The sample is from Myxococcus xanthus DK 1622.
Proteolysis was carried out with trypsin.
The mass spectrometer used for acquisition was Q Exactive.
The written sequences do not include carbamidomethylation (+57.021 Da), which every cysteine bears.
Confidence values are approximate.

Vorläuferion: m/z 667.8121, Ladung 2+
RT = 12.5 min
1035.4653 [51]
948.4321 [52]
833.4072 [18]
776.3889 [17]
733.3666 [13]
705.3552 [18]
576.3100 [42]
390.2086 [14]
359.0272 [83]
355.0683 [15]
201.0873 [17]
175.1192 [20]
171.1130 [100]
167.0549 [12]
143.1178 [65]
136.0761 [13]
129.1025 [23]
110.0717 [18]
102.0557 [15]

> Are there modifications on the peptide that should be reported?
None.

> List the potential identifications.
* VAESDGAESVTNR (0.99)

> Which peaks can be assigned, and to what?
102.0557 E immonium
143.1178 a2
171.1130 b2
175.1192 y1
201.0873 AE internal
390.2086 y3
576.3100 y5
705.3552 y6
776.3889 y7
833.4072 y8
948.4321 y9
1035.4653 y10